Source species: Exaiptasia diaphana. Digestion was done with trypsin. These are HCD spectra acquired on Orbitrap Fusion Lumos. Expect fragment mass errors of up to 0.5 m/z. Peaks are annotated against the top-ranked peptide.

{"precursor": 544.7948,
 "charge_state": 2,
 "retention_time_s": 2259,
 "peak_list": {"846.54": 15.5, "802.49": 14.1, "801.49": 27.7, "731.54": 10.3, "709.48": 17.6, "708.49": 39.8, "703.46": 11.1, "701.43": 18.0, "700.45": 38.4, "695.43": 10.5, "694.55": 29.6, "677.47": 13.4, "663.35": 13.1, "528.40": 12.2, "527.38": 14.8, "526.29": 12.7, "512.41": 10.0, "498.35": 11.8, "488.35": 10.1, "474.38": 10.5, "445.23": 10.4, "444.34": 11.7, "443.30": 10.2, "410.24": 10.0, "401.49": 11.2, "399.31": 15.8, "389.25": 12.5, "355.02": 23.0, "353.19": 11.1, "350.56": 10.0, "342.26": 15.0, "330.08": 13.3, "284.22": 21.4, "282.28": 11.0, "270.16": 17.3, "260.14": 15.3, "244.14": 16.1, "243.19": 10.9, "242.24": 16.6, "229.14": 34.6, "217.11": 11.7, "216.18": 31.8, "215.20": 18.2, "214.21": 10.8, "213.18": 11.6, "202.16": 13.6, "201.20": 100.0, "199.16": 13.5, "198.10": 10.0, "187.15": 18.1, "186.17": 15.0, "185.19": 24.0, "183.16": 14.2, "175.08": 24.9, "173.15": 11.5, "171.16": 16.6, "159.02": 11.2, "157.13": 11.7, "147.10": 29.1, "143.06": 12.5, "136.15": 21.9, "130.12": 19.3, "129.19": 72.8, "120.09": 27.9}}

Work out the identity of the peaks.
mz,ion
129.19,y1-H2O
147.10,y1 or a2
157.13,b2-H2O
175.08,b2
242.24,y2-H2O
260.14,y2 or a3
270.16,b3-H2O
389.25,b4
401.49,y7(2+)
474.38,y4
700.45,y6
701.43,y6 M+1
801.49,y7
802.49,y7 M+1

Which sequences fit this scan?
SSITPEDVLK
Reliability: 0.99

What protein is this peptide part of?
GMP phosphodiesterase delta subunit domain-containing protein (A0A913WV58), residues 45 to 54.

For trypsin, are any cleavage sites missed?
It has none.